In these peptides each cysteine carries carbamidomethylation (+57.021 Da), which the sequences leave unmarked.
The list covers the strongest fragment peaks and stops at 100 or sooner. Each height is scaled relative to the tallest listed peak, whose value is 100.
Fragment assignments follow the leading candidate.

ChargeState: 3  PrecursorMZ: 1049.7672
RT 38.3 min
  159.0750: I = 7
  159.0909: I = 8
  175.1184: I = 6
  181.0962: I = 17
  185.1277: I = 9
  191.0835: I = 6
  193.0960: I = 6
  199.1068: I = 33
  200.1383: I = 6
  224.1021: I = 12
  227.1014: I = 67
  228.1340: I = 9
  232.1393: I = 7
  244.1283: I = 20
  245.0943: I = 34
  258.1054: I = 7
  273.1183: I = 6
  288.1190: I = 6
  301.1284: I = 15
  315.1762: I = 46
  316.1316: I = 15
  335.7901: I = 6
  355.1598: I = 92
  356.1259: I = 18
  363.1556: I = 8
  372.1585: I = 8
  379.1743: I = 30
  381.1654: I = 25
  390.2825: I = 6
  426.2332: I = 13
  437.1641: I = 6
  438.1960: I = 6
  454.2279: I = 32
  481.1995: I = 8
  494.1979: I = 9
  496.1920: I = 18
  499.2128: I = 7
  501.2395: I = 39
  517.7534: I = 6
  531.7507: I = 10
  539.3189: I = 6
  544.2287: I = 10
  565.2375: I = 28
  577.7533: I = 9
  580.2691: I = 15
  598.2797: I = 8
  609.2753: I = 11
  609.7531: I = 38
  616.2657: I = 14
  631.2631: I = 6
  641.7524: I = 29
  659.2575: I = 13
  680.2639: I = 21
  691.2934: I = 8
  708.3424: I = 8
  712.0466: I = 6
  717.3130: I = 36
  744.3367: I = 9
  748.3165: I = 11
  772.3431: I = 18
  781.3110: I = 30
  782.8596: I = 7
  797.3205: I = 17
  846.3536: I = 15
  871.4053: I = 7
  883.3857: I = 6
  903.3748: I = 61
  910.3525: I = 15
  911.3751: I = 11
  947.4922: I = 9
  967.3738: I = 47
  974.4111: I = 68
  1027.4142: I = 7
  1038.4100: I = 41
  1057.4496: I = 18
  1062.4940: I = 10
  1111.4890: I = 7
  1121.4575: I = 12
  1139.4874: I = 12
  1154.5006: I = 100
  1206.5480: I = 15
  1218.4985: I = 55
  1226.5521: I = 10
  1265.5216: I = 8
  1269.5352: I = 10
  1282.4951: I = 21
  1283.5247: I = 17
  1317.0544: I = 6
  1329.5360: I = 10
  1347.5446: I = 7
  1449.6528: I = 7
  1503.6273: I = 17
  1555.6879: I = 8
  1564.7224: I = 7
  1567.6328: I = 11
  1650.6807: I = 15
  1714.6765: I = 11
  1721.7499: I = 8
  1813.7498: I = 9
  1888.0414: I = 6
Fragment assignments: 175.1184 is y1 +R, 232.1393 is y2 +G, 379.1743 is y3 +M[Oxidation], 494.1979 is y4 +D, 565.2375 is y5 +A, 680.2639 is y6 +D, 781.3110 is y7 +T, 910.3525 is y8 +E, 967.3738 is y9 +G, 1038.4100 is y10 +A, 1282.4951 is y12 +PM[Oxidation], 641.7524 is y12(2+), 499.2128 is b5, 598.2797 is b6 +V, 1206.5480 is b11, 315.1762 is y3-CH4SO, 501.2395 is y5-CH4SO, 616.2657 is y6-CH4SO, 717.3130 is y7-CH4SO, 846.3536 is y8-CH4SO, 903.3748 is y9-CH4SO, 974.4111 is y10-CH4SO, 1218.4985 is y12-CH4SO, 609.7531 is y12-CH4SO(2+), 1347.5446 is y13-CH4SO, 1567.6328 is y15-CH4SO, 224.1021 is b3-H2O, 481.1995 is b5-H2O, 580.2691 is b6-H2O, 1555.6879 is b14-H2O, 1283.5247 is b23-NH3(2+), 258.1054 is AGE internal, 288.1190 is GET internal, 316.1316 is PM[Oxidation]A internal, 355.1598 is PEQ internal, 381.1654 is GWH internal, 454.2279 is PEQV internal, 496.1920 is DGWH internal, 544.2287 is GWHY internal, 159.0909 is immonium W
Ranking:
  GSPEQVIDGWHYFGYEPM[Oxidation]AGETDADM[Oxidation]GR (99%)
PTMs: oxidation on M18 and oxidation on M26
Formula: C136H191N35O48S2
Precursor error: -7.1 ppm
Bond coverage: 14 of 27
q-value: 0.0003
From protein: Luciferase family protein (Fjoh_3196, A5FF09)
Protein positions: 112-139
Species: Flavobacterium johnsoniae
Observed mass: 3146.280 Da

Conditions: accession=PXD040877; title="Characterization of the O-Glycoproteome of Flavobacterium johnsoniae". This sample is of Flavobacterium johnsoniae UW101 origin. Digestion: trypsin. Tandem mass spectra were obtained on Orbitrap Fusion Lumos.